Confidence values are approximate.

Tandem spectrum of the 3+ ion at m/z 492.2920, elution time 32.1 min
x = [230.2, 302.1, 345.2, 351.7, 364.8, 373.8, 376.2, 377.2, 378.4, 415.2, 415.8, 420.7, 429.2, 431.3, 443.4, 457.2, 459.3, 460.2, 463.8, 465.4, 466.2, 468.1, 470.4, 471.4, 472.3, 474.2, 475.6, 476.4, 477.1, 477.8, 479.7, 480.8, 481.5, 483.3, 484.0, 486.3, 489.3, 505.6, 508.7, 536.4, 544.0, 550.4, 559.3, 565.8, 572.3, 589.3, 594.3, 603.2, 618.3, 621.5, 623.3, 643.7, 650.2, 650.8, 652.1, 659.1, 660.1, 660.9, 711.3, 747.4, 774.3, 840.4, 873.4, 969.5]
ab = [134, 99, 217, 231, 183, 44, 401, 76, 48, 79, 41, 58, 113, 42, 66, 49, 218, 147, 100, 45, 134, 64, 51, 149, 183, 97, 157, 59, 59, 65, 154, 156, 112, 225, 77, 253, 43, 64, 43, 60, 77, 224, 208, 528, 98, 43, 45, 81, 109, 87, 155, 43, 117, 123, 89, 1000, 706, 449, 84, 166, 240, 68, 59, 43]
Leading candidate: [TMT6plex]-DNLREELK[TMT6plex]
Reliability: 0.99
Alternative assignments: none in contention
Modified residues: a TMT 6/10/11-plex tag on the N-terminus and a TMT 6/10/11-plex tag on K8
Monoisotopic mass: 1473.8557 Da
Intensity explained: 33%
Protein match: Coiled-coil domain-containing protein 186 (CCDC186, Q7Z3E2)
Position in protein: 231-238
Protein's organism: Homo sapiens
Observed mass: 1473.854 Da
Order taken from the database: none
Annotated peaks:
- 376.2: y1
- 489.3: y2
- 618.3: y3
- 747.4: y4
- 302.1: y5^3
- 565.8: y7^2
- 345.2: b1
- 459.3: b2
- 572.3: b3
- 364.8: b4^2
- 429.2: b5^2
- 550.4: b7^2
- 471.4: y2-H2O
- 472.3: y2-NH3
- 969.5: b6-NH3
- 431.3: a2
- 486.3: prec-H2O^3
- 377.2: y1 M+1

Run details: The sample derives from Homo sapiens. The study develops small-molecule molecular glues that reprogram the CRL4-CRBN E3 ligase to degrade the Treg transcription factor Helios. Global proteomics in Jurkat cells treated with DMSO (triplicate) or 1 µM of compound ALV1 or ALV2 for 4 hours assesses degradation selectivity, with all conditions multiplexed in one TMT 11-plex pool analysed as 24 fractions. Sample details: run type: fraction series; strain: Jurkat; material: cells; health: T-cell acute lymphoblastic leukemia cell line; time: 4 hours; tmt channels: vehicle (DMSO) x3, ALV1 1 µM, ALV2 1 µM; fraction: 1. Proteins were subjected to digestion with trypsin. Instrument = Orbitrap Fusion Lumos; fragmentation = CID. The fragment scans are low resolution (about ±0.5 m/z).